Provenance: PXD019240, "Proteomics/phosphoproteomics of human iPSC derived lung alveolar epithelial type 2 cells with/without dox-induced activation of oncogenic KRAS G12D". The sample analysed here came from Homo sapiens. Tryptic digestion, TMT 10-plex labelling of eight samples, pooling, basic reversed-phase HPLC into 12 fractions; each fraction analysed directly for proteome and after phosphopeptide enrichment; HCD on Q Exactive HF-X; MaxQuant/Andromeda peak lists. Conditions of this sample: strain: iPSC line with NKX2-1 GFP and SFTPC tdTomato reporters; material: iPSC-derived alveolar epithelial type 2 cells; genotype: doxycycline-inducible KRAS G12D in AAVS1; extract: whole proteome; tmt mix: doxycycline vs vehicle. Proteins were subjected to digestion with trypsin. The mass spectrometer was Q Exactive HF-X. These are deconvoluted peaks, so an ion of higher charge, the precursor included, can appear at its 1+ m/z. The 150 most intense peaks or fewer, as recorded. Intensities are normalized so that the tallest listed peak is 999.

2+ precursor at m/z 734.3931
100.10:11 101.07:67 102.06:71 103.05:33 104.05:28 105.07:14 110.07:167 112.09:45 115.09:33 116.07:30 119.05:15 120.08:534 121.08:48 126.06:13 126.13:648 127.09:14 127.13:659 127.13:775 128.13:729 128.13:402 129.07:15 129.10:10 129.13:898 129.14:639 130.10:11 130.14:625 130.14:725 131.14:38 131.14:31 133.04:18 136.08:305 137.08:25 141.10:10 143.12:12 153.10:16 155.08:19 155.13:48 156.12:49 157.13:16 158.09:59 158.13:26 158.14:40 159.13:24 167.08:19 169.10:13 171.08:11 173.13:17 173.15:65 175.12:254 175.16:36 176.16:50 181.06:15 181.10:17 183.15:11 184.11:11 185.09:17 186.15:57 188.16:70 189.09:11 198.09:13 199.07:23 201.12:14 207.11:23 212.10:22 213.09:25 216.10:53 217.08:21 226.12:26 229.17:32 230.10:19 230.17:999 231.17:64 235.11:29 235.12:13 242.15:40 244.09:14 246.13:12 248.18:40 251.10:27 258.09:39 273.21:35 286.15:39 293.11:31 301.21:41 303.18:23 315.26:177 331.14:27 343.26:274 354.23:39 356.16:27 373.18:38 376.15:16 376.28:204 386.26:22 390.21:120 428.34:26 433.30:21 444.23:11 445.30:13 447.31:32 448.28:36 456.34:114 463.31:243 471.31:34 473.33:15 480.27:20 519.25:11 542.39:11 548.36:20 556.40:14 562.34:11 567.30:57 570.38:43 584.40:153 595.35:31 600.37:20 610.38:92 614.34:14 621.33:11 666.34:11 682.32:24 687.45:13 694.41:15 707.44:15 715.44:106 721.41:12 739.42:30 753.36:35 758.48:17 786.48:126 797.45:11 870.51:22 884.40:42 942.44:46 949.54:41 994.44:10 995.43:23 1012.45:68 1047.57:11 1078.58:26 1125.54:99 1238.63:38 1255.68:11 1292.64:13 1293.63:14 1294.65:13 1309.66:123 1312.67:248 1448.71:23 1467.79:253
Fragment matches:
y1: 175.12
y2: 303.18
y3: 390.21
y4: 519.25
y5: 682.32
y6: 753.36
y7: 884.40
y8: 1012.45
y9: 1125.54
b1: 343.26
b2: 456.34
b3: 584.40
b4: 715.44
b5: 786.48
b6: 949.54
b7: 1078.58
y1-17: 158.09
y2-17: 286.15
y3-17: 373.18
y8-18: 994.44
y8-17: 995.43
a1: 315.26
a2: 428.34
a3: 556.40
a4: 687.45
a5: 758.48
precursor: 1467.79
int. QMA: 331.14
int. IQMA: 444.23
imm. Q: 101.07
imm. E: 102.06
imm. M: 104.05
imm. R-17: 112.09
imm. Y: 136.08
tag ion: 230.17
reporter ion: 126.13
reporter ion: 127.13
reporter ion: 127.13
reporter ion: 128.13
reporter ion: 128.13
reporter ion: 129.13
reporter ion: 129.14
reporter ion: 130.14
reporter ion: 130.14
reporter ion: 131.14
reporter ion: 131.14
imm. Y M+1: 137.08
tag ion M+1: 231.17
Best match: [+229.1629]-LIQMAYESQR (confidence 99%)
PTMs: a TMT 6/10/11-plex tag on the N-terminus
Elemental formula: C61[13C]4H107N16[15N]O19S
Monoisotopic mass: 1466.7754 Da
Mass error: -2.6 ppm
Backbone bonds with an ion: 9 of 9
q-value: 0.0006
From protein: E3 ubiquitin-protein ligase LRSAM1 (LRSAM1, Q6UWE0)
Measured neutral mass: 1466.772 Da
Residues the ladder does not order: none